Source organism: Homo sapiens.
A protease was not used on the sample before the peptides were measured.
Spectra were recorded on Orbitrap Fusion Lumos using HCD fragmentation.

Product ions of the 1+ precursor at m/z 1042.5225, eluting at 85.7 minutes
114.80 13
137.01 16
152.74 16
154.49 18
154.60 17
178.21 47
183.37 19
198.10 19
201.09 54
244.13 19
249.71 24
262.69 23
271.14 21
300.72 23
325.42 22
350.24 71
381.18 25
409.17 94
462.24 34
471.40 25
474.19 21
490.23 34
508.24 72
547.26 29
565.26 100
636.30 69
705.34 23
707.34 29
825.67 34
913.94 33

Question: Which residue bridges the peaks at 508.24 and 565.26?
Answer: The gap amounts to 57.02; the matching residue is glycine (G) at residue mass 57.02.

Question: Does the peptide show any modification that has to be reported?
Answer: Yes (cyclisation to pyroglutamate on the N-terminus).

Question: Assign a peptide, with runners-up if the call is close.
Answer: (-17.03)-QPAEVGAAAVF
Chance of being right: 99%
Alternatives: none

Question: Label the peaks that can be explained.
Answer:
565.26,b(6)
409.17,b(4)
508.24,b(5)
636.30,b(7)
201.09,int. AE
490.23,b(5)-H2O
547.26,b(6)-H2O
707.34,b(8)
381.18,a(4)
271.14,int. GAAA

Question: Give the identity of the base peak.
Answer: The signal at m/z 565.26 is annotated b(6): the first 6 residues (QPAEVG), charge 1+.

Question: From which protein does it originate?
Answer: L-fucose dehydrogenase (HSD17B14, Q9BPX1), residues 220 to 230.